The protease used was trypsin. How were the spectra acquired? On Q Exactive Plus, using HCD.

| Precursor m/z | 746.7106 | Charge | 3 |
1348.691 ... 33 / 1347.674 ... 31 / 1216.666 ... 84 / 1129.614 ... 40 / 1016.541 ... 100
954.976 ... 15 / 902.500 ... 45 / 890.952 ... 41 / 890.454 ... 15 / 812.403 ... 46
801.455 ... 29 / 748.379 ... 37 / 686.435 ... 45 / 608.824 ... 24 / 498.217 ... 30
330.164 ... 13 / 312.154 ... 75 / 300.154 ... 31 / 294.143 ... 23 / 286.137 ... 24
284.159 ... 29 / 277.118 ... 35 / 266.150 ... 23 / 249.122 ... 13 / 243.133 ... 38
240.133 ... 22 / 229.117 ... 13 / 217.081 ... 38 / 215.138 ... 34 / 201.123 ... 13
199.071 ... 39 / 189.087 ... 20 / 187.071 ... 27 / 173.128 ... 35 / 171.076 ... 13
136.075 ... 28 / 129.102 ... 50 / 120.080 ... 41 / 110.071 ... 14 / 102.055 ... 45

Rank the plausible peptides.
ESIEGVEFMSINTDAQALRK, very high

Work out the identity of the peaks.
102.06 is a1, 120.08 is imm. F, 129.10 is y1-H2O, 173.13 is internal SI-CO, 187.07 is internal EG, 189.09 is a2, 199.07 is b2-H2O, 201.12 is internal SI, 215.14 is internal IE-CO, 217.08 is b2, 229.12 is internal VE, 243.13 is internal IE, 249.12 is internal EF-CO, 277.12 is internal EF, 286.14 is internal EGV, 300.15 is internal IEG, 312.15 is b3-H2O, 330.16 is b3, 498.22 is b5-H2O, 608.82 is y11++, 686.44 is y6, 801.46 is y7, 812.40 is y14++, 890.45 is y16++, 902.50 is y8, 954.98 is y17++, 1016.54 is y9, 1129.61 is y10, 1216.67 is y11

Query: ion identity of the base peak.
The ion at m/z 1016.541 is y9, corresponding to the last 9 residues (NTDAQALRK), charge 1+.

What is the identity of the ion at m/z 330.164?
The peak at m/z 330.164 is b3: the first 3 residues (ESI), charge 1+.

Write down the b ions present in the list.
b2 and b3.